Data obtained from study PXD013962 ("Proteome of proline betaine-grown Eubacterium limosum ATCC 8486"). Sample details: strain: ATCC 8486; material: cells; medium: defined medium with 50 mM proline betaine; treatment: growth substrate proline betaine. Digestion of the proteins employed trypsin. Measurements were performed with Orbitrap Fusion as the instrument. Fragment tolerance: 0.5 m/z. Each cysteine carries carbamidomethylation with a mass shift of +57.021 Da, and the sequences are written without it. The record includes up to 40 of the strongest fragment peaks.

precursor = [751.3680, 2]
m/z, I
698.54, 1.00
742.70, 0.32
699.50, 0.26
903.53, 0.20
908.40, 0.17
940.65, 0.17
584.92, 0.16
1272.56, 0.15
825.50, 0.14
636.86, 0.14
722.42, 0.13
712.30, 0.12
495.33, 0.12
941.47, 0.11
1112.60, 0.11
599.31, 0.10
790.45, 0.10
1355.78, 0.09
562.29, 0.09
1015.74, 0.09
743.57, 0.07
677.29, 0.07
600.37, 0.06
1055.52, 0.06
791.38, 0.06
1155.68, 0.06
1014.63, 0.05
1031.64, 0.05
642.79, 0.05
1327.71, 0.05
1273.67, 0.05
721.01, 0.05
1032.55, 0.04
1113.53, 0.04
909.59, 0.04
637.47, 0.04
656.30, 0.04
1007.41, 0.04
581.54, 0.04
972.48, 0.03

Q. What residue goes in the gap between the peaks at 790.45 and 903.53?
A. The gap equals 113.08 and corresponds to leucine or isoleucine (L/I), which has a residue mass of 113.08.

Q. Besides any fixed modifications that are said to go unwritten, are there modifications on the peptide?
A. No, there is none to report.

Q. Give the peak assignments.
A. 562.29 y5, 677.29 y6, 790.45 y7, 903.53 y8, 1031.64 y9, 584.92 y10++, 599.31 b5, 712.30 b6, 825.50 b7, 940.65 b8, 1155.68 b10, 1355.78 b12, 1014.63 y9-NH3, 1327.71 a12, 742.70 p-H2O++, 791.38 y7 iso1, 941.47 b8 iso1

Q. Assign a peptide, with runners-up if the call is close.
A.
#1 AFDHQLLDQSAEK, 0.99